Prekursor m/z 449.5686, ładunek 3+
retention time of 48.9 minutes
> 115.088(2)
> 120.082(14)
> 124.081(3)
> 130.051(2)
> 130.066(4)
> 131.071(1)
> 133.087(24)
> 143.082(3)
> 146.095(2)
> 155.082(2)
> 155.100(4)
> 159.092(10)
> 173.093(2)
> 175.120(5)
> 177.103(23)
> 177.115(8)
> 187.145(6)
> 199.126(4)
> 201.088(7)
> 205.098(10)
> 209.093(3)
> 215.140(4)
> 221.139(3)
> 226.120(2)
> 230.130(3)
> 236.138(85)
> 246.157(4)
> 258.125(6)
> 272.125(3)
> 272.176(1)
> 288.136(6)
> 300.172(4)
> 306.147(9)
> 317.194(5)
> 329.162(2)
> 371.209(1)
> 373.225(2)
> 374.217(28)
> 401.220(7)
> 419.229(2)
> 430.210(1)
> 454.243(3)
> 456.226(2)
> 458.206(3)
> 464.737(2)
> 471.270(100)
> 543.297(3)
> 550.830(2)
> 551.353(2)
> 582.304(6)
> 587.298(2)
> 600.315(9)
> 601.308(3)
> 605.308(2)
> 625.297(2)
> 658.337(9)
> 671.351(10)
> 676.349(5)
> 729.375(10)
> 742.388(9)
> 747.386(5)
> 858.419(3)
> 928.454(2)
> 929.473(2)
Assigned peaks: 115.088 = AA-CO internal; 120.082 = imm. F; 143.082 = AA internal; 155.082 = PG internal; 159.092 = imm. W; 173.093 = AE-CO internal; 175.120 = y1; 177.103 = a2; 187.145 = TL-CO internal; 201.088 = AE internal; 205.098 = b2; 215.140 = TL internal; 226.120 = PGA internal; 230.130 = WA-CO internal; 236.138 = y5++; 246.157 = y2; 258.125 = WA internal; 272.125 = AAE internal; 288.136 = b3-H2O; 300.172 = y3-NH3; 306.147 = b3; 317.194 = y3; 329.162 = WAA internal; 371.209 = LWA internal; 374.217 = y4; 401.220 = b4-H2O; 419.229 = b4; 454.243 = y5-NH3; 456.226 = y9-NH3++; 458.206 = WAAE internal; 464.737 = y9++; 471.270 = y5; 582.304 = y6-H2O; 587.298 = b5-H2O; 600.315 = y6; 605.308 = b5; 658.337 = b6-H2O; 671.351 = y7; 676.349 = b6; 729.375 = b7-H2O; 742.388 = y8; 747.386 = b7; 858.419 = b8-H2O
Best hit: GFTLWAAEPGAAR
P(correct): 0.99
Modifications: none
Chemical formula: C62H91N17O17
Error: +4.5 ppm
Backbone bonds with an ion: 11 of 12
Source protein: Alpha-1-syntrophin (SNTA1, Q13424)
Location: 430-442
Neutral mass: 1345.684 Da

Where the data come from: Sample species: Homo sapiens. The protease here was trypsin. The fragmentation method was HCD.